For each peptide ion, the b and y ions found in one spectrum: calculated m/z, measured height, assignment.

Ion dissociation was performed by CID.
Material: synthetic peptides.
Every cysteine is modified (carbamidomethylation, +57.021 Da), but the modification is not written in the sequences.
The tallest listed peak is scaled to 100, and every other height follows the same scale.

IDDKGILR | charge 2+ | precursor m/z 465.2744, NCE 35
• 175.119 (rel. 6) = y1+
• 229.118 (rel. 6) = b2+
• 288.203 (rel. 7) = y2+
• 293.705 (rel. 12) = y5++
• 344.145 (rel. 6) = b3+
• 351.219 (rel. 100) = y6++
• 401.287 (rel. 8) = y3+
• 408.732 (rel. 38) = y7++
• 458.309 (rel. 44) = y4+
• 529.262 (rel. 2) = b5+
• 586.404 (rel. 12) = y5+
• 642.346 (rel. 3) = b6+
• 701.430 (rel. 16) = y6+
• 755.430 (rel. 3) = b7+
• 816.457 (rel. 6) = y7+

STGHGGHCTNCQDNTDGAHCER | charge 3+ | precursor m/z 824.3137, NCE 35
• 301.129 (rel. 7) = y4++
• 383.167 (rel. 2) = b4+
• 440.189 (rel. 9) = b5+
• 464.192 (rel. 33) = y3+
• 473.196 (rel. 11) = y8++
• 497.210 (rel. 7) = b6+
• 585.214 (rel. 17) = b11++
• 587.731 (rel. 17) = y10++
• 601.251 (rel. 39) = y4+
• 634.269 (rel. 28) = b7+
• 651.760 (rel. 7) = y11++
• 672.288 (rel. 9) = y5+
• 706.757 (rel. 39) = b13++
• 729.310 (rel. 100) = y6+
• 731.775 (rel. 17) = y12++
• 763.778 (rel. 43) = b14++
• 788.797 (rel. 57) = y13++
• 794.300 (rel. 9) = b8+
• 814.302 (rel. 9) = b15++
• 839.321 (rel. 4) = y14++
• 844.337 (rel. 41) = y7+
• 871.816 (rel. 26) = b16++
• 935.845 (rel. 28) = b18++
• 945.384 (rel. 20) = y8+
• 987.865 (rel. 9) = y16++
• 1004.374 (rel. 17) = b19++
• 1009.390 (rel. 22) = b10+
• 1016.376 (rel. 28) = y17++
• 1044.887 (rel. 20) = y18++
• 1059.427 (rel. 17) = y9+
• 1148.911 (rel. 35) = b21++
• 1169.421 (rel. 7) = b11+
• 1174.454 (rel. 4) = y10+
• 1192.451 (rel. 7) = y21++
• 1297.480 (rel. 9) = b12+
• 1412.507 (rel. 9) = b13+
• 1870.683 (rel. 4) = b18+

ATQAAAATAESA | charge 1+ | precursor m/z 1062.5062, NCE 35
• 443.225 (rel. 2) = b5+
• 514.262 (rel. 7) = b6+
• 549.251 (rel. 1) = y6+
• 585.299 (rel. 21) = b7+
• 620.289 (rel. 4) = y7+
• 686.347 (rel. 35) = b8+
• 691.326 (rel. 4) = y8+
• 757.384 (rel. 25) = b9+
• 886.427 (rel. 89) = b10+
• 890.421 (rel. 5) = y10+
• 973.458 (rel. 100) = b11+

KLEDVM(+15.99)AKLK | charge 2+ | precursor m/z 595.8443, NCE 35
• 242.186 (rel. 17) = b2+
• 260.197 (rel. 17) = y2+
• 353.220 (rel. 9) = y6++
• 371.229 (rel. 13) = b3+
• 459.329 (rel. 9) = y4+
• 466.250 (rel. 9) = b8++
• 475.255 (rel. 4) = y8++
• 486.256 (rel. 43) = b4+
• 522.792 (rel. 35) = b9++
• 531.797 (rel. 100) = y9++
• 585.324 (rel. 13) = b5+
• 606.364 (rel. 9) = y5+
• 705.433 (rel. 39) = y6+
• 732.360 (rel. 4) = b6+
• 803.397 (rel. 17) = b7+
• 820.460 (rel. 35) = y7+
• 931.492 (rel. 35) = b8+
• 949.502 (rel. 52) = y8+
• 1044.576 (rel. 26) = b9+
• 1062.586 (rel. 52) = y9+

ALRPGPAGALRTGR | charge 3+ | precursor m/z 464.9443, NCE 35
• 175.119 (rel. 4) = y1+
• 185.128 (rel. 5) = b2+
• 232.140 (rel. 2) = y2+
• 296.682 (rel. 4) = b6++
• 301.690 (rel. 2) = y5++
• 332.200 (rel. 3) = b7++
• 333.188 (rel. 11) = y3+
• 341.230 (rel. 19) = b3+
• 360.711 (rel. 5) = b8++
• 365.720 (rel. 3) = y7++
• 396.230 (rel. 9) = b9++
• 401.238 (rel. 2) = y8++
• 438.282 (rel. 3) = b4+
• 449.764 (rel. 6) = y9++
• 452.772 (rel. 15) = b10++
• 478.275 (rel. 9) = y10++
• 489.289 (rel. 3) = y4+
• 495.304 (rel. 11) = b5+
• 526.802 (rel. 100) = y11++
• 530.822 (rel. 6) = b11++
• 592.357 (rel. 2) = b6+
• 602.373 (rel. 3) = y5+
• 604.852 (rel. 2) = y12++
• 609.857 (rel. 6) = b13++
• 663.394 (rel. 6) = b7+
• 720.415 (rel. 8) = b8+
• 730.432 (rel. 1) = y7+
• 791.452 (rel. 8) = b9+
• 904.536 (rel. 1) = b10+

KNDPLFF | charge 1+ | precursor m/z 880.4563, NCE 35
• 313.155 (rel. 18) = y2+
• 358.172 (rel. 40) = b3+
• 426.239 (rel. 6) = y3+
• 455.225 (rel. 2) = b4+
• 523.292 (rel. 82) = y4+
• 568.309 (rel. 24) = b5+
• 638.318 (rel. 11) = y5+
• 715.377 (rel. 100) = b6+
• 752.361 (rel. 11) = y6+

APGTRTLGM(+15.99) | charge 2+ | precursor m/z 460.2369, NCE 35
• 166.053 (rel. 6) = y1+
• 169.097 (rel. 4) = b2+
• 223.075 (rel. 9) = y2+
• 336.159 (rel. 2) = y3+
• 376.192 (rel. 5) = y7++
• 377.714 (rel. 1) = b8++
• 424.718 (rel. 100) = y8++
• 437.206 (rel. 2) = y4+
• 483.267 (rel. 2) = b5+
• 584.315 (rel. 2) = b6+
• 593.308 (rel. 4) = y5+
• 694.355 (rel. 2) = y6+
• 697.399 (rel. 14) = b7+
• 751.377 (rel. 25) = y7+
• 754.421 (rel. 10) = b8+
• 848.429 (rel. 1) = y8+

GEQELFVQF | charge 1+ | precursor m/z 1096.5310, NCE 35
• 444.173 (rel. 1) = b4+
• 540.282 (rel. 5) = y4+
• 557.257 (rel. 7) = b5+
• 653.366 (rel. 3) = y5+
• 704.325 (rel. 31) = b6+
• 782.408 (rel. 1) = y6+
• 803.393 (rel. 100) = b7+
• 910.467 (rel. 3) = y7+
• 931.452 (rel. 54) = b8+